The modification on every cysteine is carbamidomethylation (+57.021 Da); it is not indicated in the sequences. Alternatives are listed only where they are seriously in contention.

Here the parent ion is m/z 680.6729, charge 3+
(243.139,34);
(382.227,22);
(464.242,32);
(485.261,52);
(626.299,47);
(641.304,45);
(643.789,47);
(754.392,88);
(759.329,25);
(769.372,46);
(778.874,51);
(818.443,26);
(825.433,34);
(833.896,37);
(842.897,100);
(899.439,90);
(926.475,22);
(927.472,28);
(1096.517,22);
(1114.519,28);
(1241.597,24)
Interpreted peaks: no ion series assigned
Suggested sequence: none found

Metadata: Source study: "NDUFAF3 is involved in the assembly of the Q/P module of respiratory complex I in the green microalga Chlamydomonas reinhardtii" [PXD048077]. Sample origin: Chlamydomonas reinhardtii. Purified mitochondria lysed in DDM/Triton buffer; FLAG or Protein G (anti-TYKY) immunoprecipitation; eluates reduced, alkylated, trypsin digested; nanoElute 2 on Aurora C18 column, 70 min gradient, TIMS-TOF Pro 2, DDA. Experimental condition: material: purified mitochondria; extract: immunoprecipitation eluate. Protease: trypsin. Measured on Q Exactive.